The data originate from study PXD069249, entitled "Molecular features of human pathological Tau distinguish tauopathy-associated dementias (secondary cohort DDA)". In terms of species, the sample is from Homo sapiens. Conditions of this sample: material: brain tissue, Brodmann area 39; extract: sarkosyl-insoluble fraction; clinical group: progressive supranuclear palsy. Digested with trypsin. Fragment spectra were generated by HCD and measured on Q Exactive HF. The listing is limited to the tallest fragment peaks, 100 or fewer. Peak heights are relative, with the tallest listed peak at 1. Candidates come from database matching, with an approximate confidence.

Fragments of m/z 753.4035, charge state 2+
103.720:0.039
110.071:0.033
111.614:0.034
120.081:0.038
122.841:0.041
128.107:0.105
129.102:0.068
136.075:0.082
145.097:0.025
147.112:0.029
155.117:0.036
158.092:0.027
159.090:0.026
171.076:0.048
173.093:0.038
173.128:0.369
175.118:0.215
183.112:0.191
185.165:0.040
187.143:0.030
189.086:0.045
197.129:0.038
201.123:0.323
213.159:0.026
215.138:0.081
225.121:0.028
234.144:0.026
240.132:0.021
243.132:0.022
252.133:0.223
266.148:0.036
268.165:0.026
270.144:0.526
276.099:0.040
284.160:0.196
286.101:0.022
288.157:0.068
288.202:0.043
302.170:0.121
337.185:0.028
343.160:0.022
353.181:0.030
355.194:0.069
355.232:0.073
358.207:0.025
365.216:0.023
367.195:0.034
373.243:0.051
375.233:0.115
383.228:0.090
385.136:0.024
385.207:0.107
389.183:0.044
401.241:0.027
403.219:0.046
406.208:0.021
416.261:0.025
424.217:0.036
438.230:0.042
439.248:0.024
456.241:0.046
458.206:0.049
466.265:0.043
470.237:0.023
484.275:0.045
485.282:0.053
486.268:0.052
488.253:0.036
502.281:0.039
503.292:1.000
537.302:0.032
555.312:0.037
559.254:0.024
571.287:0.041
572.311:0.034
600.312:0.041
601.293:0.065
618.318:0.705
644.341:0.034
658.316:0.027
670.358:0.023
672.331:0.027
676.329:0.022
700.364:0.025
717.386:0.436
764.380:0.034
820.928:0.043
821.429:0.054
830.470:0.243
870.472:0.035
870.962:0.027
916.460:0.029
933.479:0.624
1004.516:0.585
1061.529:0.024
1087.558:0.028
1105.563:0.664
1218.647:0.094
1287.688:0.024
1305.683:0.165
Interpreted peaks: {"175.118": "y(1) +R", "288.202": "y(2) +L", "375.233": "y(3) +S", "503.292": "y(4) +Q", "618.318": "y(5) +D", "717.386": "y(6) +V", "830.470": "y(7) +L", "933.479": "y(8) +C", "1004.516": "y(9) +A", "1105.563": "y(10) +T", "1218.647": "y(11) +L", "1305.683": "y(12) +S", "201.123": "b(2) +VT", "288.157": "b(3) +S", "401.241": "b(4) +L", "502.281": "b(5) +T", "676.329": "b(7) +AC", "158.092": "y(1)-NH3", "358.207": "y(3)-NH3", "485.282": "y(4)-H2O", "486.268": "y(4)-NH3", "600.312": "y(5)-H2O", "601.293": "y(5)-NH3", "700.364": "y(6)-NH3", "916.460": "y(8)-NH3", "1087.558": "y(10)-H2O", "644.341": "y(12)-H2O++", "183.112": "b(2)-H2O", "270.144": "b(3)-H2O", "383.228": "b(4)-H2O", "484.275": "b(5)-H2O", "555.312": "b(6)-H2O", "658.316": "b(7)-H2O", "870.472": "b(9)-H2O", "173.128": "a(2)", "373.243": "a(4)", "145.097": "int TA-CO", "171.076": "int TS-H2O", "173.093": "int TA", "185.165": "int LV-CO", "187.143": "int LT-CO", "189.086": "int TS", "197.129": "int LT-H2O", "213.159": "int LV", "215.138": "int LT", "276.099": "int TAC", "284.160": "int TSL-H2O", "302.170": "int TSL", "343.160": "int VDQ", "389.183": "int LTAC", "403.219": "int TSLT", "456.241": "int LVDQ"}
Possible identities:
  VTSLTACLVDQSLR (0.99)
Chemical formula: C63H112N18O22S | Calculated mass: 1504.7919 Da | Share of listed intensity explained: 80% | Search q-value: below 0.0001 | From protein: Thy-1 membrane glycoprotein (THY1, P04216) | Location: 22-35 | Protein's organism: Homo sapiens | Residues whose order the peaks leave open: V1-T2